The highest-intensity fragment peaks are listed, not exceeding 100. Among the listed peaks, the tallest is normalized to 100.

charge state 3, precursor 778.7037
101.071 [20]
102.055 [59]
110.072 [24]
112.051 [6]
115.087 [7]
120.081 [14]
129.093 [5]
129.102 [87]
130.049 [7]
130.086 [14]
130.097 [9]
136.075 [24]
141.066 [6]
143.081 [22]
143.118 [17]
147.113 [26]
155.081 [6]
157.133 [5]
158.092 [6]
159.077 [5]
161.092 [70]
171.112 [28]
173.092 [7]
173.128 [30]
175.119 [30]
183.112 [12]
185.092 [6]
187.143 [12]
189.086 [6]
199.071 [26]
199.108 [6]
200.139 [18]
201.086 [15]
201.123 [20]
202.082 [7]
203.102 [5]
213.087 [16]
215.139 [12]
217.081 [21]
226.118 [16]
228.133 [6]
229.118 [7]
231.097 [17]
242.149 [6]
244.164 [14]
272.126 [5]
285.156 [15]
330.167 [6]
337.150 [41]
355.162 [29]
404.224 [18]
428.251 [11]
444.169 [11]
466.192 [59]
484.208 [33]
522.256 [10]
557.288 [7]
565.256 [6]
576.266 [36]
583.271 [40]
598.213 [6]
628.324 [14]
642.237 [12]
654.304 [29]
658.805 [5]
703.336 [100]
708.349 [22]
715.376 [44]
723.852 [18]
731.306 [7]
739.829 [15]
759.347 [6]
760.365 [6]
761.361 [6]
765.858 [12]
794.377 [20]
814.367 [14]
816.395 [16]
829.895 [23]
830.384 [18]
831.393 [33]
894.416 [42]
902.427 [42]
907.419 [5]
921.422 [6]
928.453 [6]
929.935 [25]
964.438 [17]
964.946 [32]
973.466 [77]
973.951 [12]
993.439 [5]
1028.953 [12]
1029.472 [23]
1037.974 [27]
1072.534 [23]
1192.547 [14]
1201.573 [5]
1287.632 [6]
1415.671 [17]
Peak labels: 161.092: y2; 200.139: b2; 428.251: b4; 557.288: b5; 628.324: b6; 816.395: b8; 1287.632: b12; 708.349: b13 2+; 765.858: b14 2+; 794.377: b15 2+; 829.895: b16 2+; 894.416: b17 2+; 929.935: b18 2+; 973.466: b19 2+; 1037.974: b20 2+; 143.081: y2-H2O; 242.149: y3-H2O; 183.112: b2-NH3; 921.422: b18-NH3 2+; 964.438: b19-H2O 2+; 964.946: b19-NH3 2+; 1028.953: b20-H2O 2+; 1029.472: b20-NH3 2+; 101.071: immonium Q; 102.055: immonium E
Shortlist: {"AKLDEASTKDEVQN[Deamidated]GAEASEVAA": "98%"}
Mods: deamidation on N14
Chemical formula: C95H156N26O42
Theoretical neutral mass: 2333.0870 Da
Precursor mass error: +1.0 ppm
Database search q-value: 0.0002
From protein: Anon1A4 (Df31, O16043)
Taxon: Drosophila melanogaster

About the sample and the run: Species of origin: Drosophila melanogaster. The digest was prepared with trypsin. Acquired on Q Exactive with HCD.